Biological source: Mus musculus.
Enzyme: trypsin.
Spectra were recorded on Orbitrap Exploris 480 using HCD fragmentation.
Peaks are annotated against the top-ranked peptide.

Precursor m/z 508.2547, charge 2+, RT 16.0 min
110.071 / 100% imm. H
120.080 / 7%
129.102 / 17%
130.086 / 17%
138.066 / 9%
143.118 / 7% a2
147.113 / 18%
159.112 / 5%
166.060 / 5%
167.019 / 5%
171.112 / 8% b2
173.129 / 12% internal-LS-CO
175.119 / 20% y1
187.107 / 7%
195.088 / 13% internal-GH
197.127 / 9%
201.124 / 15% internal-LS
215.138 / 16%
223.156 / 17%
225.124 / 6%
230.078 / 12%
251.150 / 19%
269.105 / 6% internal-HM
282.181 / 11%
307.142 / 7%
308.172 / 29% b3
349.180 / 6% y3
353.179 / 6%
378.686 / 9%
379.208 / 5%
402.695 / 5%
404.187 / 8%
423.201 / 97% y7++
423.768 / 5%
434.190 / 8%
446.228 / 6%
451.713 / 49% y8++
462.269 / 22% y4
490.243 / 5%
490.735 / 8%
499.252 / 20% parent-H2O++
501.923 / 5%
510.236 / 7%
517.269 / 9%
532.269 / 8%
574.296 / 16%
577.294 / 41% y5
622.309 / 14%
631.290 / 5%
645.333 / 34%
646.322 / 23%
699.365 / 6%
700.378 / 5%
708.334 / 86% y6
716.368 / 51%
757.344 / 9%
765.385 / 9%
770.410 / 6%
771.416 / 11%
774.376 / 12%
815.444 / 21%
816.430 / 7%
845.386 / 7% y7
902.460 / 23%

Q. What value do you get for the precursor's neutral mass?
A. 1014.495 Da, the result of (m/z minus 1.00728) times 2.

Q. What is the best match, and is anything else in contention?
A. LGHMDLSSR, 0.99

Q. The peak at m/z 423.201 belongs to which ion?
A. m/z 423.201, ion y7++, the last 7 residues (HMDLSSR), charge 2+.

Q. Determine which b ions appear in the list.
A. b2 and b3.

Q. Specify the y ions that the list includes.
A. y1, y3, y4, y5, y6, y7 and y8.